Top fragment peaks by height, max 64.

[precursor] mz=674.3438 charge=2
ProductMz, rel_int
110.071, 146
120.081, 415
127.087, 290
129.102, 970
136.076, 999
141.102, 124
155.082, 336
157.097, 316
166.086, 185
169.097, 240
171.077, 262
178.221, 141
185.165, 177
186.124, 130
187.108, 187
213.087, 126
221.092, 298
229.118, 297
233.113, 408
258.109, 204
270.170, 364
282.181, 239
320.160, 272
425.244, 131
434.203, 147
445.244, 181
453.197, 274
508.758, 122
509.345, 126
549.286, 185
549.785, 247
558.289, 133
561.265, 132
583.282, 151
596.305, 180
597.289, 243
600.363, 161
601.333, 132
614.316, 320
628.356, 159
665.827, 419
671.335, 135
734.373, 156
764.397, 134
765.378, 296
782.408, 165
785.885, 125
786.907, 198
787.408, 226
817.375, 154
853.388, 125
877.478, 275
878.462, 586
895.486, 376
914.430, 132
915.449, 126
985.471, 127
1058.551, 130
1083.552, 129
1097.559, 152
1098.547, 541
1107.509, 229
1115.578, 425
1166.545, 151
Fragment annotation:
internal-GV-CO 129.102
immonium Y 136.076
internal-PA-CO 141.102
internal-GV 157.097
internal-PA 169.097
internal-YG 221.092
y2 233.113
b2 258.109
internal-PAI 282.181
internal-YGV 320.160
internal-PAIY 445.244
y4 453.197
b10-H2O++ 549.286
b10-NH3++ 549.785
b10++ 558.289
b5-H2O 596.305
b5-NH3 597.289
internal-PAIYGV 601.333
b5 614.316
p-NH3++ 665.827
y7 734.373
b7-H2O 764.397
b7-NH3 765.378
b7 782.408
b8-H2O 877.478
b8-NH3 878.462
b8 895.486
b9 1058.551
b10-H2O 1097.559
b10-NH3 1098.547
b10 1115.578
Call: QEEKVPAIYGVD
Reliability: confident, 99%
Lower-ranked matches: none
Elemental formula: C60H94N14O21; Calculated mass: 1346.6718 Da; Intensity explained: 61%; Bond coverage: 6 of 11; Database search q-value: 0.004; Protein match: Carbamoyl-phosphate synthase [ammonia], mitochondrial (CPS1, P31327); Protein positions: 154-165; Neutral mass: 1346.673 Da

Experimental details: The sample material stems from Homo sapiens. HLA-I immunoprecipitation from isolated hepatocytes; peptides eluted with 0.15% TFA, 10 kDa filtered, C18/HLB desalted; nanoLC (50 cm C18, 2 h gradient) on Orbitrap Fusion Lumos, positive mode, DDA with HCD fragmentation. Sample conditions: extract: HLA-I bound peptides (immunoprecipitation). The peptides were not produced by a protease digestion step. The peptide ions were fragmented by HCD; the mass spectrometer was Orbitrap Fusion Lumos.